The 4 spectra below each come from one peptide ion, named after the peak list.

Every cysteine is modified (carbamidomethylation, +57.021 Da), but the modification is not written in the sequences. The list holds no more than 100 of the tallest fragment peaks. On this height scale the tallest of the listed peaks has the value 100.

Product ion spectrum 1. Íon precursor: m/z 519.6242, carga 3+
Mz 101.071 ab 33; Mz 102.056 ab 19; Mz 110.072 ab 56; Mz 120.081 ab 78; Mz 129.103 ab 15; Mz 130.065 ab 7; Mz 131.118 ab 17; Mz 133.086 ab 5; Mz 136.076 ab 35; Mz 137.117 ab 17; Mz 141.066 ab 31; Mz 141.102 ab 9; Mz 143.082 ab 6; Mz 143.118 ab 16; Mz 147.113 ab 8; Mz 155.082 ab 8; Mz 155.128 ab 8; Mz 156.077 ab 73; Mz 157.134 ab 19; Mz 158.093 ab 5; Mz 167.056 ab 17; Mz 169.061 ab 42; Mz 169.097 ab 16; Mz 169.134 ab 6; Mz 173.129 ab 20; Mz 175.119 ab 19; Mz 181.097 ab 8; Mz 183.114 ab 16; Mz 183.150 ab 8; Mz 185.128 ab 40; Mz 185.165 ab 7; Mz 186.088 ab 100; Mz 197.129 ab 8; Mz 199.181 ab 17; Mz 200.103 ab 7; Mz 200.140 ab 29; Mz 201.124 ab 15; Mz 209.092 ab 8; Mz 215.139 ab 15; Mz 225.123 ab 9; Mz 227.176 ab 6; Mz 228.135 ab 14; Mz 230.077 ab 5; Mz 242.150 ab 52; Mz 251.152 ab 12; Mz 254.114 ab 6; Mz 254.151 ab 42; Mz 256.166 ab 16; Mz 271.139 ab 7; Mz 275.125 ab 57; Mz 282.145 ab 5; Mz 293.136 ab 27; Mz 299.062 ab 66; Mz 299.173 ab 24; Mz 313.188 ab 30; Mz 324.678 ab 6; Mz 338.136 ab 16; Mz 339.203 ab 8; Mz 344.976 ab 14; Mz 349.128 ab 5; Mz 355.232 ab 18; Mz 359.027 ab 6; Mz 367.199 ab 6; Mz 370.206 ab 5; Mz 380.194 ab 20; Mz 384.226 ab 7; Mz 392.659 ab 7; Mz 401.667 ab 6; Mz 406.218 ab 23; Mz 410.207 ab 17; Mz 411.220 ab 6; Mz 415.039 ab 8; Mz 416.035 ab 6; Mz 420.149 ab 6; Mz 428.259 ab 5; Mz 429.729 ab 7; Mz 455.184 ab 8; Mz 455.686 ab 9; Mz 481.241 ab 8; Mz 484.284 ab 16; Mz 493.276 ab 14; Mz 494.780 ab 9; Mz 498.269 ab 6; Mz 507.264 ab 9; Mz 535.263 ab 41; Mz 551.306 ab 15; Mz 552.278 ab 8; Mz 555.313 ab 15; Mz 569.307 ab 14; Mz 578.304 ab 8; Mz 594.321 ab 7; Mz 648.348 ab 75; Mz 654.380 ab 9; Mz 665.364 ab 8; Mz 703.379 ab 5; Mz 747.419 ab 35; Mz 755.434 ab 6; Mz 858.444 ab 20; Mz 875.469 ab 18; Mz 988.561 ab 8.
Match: ANLQAALQVLELHH
Match probability: 99%
Monoisotopic mass: 1555.8471 Da | Source protein: Vam6/Vps39-like protein (VPS39, Q96JC1)
Peak identities:
immonium Q: 101.071
immonium E: 102.056
immonium H: 110.072
y1: 156.077
a2: 158.093
b2-NH3: 169.061
b2: 186.088
int(AAL): 256.166
int(QAA): 271.139
y2-H2O: 275.125
b3-NH3: 282.145
y2: 293.136
b3: 299.173
int(LQA): 313.188
y5(2+): 324.678
int(ELH): 380.194
int(LQAA): 384.226
y3: 406.218
b4-NH3: 410.207
y7-NH3(2+): 429.729
b5-NH3: 481.241
int(LELH): 493.276
y8(2+): 494.780
b5: 498.269
y4: 535.263
b6-NH3: 552.278
b6: 569.307
y5: 648.348
b7-NH3: 665.364
y6: 747.419
y7-NH3: 858.444
y7: 875.469
y8: 988.561

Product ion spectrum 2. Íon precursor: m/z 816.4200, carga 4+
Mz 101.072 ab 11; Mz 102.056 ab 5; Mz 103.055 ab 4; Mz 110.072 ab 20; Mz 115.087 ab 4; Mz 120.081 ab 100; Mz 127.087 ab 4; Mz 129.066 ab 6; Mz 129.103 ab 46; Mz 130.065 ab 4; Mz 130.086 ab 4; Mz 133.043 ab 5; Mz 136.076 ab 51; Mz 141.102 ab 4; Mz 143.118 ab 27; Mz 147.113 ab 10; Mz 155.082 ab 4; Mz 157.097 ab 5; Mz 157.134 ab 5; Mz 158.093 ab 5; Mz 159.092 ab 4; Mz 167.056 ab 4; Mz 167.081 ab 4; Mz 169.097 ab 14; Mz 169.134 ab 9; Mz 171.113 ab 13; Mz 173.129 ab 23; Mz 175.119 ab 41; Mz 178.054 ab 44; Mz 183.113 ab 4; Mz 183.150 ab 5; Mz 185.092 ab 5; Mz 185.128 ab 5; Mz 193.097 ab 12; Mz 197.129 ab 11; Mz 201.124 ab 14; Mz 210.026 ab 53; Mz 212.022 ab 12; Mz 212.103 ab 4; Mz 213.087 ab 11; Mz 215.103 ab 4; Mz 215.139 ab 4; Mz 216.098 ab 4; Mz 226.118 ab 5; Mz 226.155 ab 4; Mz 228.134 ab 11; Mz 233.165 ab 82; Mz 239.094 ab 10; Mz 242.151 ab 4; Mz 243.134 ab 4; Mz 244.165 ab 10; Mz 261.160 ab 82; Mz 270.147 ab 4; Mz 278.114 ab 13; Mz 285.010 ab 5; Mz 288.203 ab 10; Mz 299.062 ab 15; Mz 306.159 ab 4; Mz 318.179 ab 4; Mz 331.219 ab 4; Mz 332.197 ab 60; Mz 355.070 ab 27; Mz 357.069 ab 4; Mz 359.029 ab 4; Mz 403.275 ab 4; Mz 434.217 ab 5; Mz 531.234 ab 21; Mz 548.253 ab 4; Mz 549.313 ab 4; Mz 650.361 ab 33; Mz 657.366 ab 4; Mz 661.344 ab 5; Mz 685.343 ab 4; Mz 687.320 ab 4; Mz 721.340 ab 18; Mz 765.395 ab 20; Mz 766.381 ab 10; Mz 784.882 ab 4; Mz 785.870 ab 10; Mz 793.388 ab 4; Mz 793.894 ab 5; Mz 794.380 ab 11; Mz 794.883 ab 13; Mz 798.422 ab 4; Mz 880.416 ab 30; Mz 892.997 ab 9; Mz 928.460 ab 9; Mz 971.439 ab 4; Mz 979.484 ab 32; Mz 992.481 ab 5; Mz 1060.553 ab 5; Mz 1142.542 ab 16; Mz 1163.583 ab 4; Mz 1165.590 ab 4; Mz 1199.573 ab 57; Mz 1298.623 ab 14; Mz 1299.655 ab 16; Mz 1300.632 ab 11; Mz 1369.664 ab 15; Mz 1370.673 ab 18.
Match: [Carbamyl]-FYTSVSRPGRGEPRFIAVGYVDDTQFVR
Match probability: 90%
Monoisotopic mass: 3261.6319 Da
Peak identities:
immonium Q: 101.072
immonium E: 102.056
immonium F: 120.081
immonium Y: 136.076
y1-NH3: 158.093
y1: 175.119
int(AVG): 228.134
int(FIA): 332.197
y4: 549.313
y5: 650.361
y12(2+): 685.343
y6: 765.395
y7: 880.416
y8: 979.484
y9: 1142.542
y10: 1199.573
y11: 1298.623
y12: 1369.664
y12 iso1: 1370.673

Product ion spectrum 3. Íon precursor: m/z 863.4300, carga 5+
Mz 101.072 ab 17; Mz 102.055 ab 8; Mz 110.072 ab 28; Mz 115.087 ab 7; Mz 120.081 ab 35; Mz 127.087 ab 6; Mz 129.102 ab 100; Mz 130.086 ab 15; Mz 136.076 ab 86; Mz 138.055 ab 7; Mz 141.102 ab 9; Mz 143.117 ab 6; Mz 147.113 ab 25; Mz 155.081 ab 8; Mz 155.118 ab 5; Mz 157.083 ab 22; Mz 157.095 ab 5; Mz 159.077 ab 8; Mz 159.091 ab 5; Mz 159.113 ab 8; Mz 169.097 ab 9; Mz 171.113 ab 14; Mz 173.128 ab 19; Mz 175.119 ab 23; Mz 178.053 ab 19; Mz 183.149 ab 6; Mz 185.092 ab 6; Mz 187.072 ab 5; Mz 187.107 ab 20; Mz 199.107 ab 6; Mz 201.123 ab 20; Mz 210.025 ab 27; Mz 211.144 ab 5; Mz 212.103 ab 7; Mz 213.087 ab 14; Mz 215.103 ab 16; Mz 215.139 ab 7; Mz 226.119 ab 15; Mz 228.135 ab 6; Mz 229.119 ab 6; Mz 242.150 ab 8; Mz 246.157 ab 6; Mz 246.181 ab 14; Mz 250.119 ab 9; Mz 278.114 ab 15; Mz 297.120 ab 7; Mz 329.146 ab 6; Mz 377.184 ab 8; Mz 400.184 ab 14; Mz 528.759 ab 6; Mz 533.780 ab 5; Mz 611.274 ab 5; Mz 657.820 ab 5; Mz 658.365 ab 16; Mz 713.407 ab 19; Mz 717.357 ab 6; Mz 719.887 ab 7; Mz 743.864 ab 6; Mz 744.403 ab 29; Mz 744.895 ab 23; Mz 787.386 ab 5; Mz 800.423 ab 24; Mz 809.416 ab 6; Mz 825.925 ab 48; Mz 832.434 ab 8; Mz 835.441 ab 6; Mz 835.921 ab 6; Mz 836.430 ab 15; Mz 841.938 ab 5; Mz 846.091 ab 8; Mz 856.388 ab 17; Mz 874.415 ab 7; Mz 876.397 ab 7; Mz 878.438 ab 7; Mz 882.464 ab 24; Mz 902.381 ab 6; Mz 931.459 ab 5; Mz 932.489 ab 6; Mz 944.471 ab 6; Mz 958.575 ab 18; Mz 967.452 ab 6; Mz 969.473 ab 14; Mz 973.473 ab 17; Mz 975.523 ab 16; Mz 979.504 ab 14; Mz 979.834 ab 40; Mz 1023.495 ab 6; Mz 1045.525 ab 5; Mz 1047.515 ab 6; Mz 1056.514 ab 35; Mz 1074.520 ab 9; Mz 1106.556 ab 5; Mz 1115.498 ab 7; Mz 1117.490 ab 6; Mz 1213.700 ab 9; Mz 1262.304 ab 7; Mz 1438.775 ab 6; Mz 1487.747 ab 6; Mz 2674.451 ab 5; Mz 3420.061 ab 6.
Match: VDNADGTQTVNYVPSREGPYSISVLYGDEEVPRSPFKVK
Match probability: 90%
Monoisotopic mass: 4312.1288 Da | Source protein: Filamin-A (FLNA, P21333)
Peak identities:
immonium Q: 101.072
immonium E: 102.055
immonium F: 120.081
y1-H2O: 129.102
y1-NH3: 130.086
immonium Y: 136.076
y1: 147.113
a2: 187.107
b2: 215.103
y2: 246.181
b3: 329.146
int(VNY): 377.184
b4: 400.184
y11(2+): 658.365
int(PRSPFK): 713.407
y13(2+): 744.403
y14(2+): 825.925
y15(2+): 882.464
b9: 902.381
y8: 958.575
y17(2+): 975.523
y26(3+): 979.504
y26(3+) iso1: 979.834
b11: 1115.498
b21-NH3(2+): 1117.490

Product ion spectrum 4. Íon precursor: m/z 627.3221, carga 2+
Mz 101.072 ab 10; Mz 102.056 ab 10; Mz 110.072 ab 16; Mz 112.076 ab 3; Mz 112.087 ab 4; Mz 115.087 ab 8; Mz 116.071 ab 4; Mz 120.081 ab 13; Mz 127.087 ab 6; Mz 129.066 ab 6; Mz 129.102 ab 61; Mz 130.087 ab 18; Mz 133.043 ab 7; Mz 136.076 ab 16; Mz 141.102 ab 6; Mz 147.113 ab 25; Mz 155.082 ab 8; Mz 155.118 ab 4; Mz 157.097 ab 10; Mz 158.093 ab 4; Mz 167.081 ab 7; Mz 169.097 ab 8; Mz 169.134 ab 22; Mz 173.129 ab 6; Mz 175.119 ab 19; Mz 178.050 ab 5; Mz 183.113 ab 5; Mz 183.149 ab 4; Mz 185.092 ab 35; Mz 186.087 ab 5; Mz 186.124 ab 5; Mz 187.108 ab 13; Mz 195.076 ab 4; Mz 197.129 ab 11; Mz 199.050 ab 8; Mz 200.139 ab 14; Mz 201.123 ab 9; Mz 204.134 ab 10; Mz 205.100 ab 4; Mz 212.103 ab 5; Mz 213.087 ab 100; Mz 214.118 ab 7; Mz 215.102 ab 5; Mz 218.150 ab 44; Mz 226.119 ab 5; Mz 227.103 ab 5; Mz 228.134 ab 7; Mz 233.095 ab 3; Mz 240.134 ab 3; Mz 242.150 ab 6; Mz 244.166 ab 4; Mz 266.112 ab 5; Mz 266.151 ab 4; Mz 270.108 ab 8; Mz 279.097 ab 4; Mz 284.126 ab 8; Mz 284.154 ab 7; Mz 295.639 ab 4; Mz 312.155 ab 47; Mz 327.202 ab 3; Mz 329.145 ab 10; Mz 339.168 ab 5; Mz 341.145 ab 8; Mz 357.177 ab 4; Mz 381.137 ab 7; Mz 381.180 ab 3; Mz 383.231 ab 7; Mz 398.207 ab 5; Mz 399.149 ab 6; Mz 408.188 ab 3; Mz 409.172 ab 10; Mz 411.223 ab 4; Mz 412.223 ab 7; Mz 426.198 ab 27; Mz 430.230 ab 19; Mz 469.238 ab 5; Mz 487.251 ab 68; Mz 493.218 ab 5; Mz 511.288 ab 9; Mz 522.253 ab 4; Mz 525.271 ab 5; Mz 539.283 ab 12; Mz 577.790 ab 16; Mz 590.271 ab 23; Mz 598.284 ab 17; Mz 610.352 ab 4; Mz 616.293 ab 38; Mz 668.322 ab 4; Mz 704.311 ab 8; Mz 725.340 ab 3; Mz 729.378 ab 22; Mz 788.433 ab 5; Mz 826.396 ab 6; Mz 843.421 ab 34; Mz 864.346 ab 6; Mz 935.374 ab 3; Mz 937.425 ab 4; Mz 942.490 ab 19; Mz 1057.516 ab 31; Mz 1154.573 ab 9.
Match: VPDVNIEGPDAK
Match probability: 99%
Monoisotopic mass: 1252.6299 Da | Source protein: Neuroblast differentiation-associated protein AHNAK (AHNAK, Q09666)
Peak identities:
immonium E: 102.056
y1-H2O: 129.102
y1-NH3: 130.087
y1: 147.113
a2: 169.134
b2: 197.129
y2-H2O: 200.139
y2-NH3: 201.123
y2: 218.150
int(EGP-H2O): 266.112
int(GPD): 270.108
int(EGP): 284.126
b3: 312.155
int(VNI): 327.202
int(DVN): 329.145
int(NIE-H2O): 339.168
int(GPDA): 341.145
int(NIE): 357.177
a4: 383.231
int(EGPD): 399.149
b4: 411.223
y4-H2O: 412.223
int(PDVN): 426.198
y4: 430.230
y5-H2O: 469.238
y5: 487.251
b5: 525.271
int(PDVNI): 539.283
y11(2+): 577.790
y6-H2O: 598.284
y6: 616.293
int(PDVNIE): 668.322
y7: 729.378
y8-NH3: 826.396
y8: 843.421
y9: 942.490
y10: 1057.516
y11: 1154.573

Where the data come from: The sample derives from Homo sapiens. Fragment ions were generated by HCD.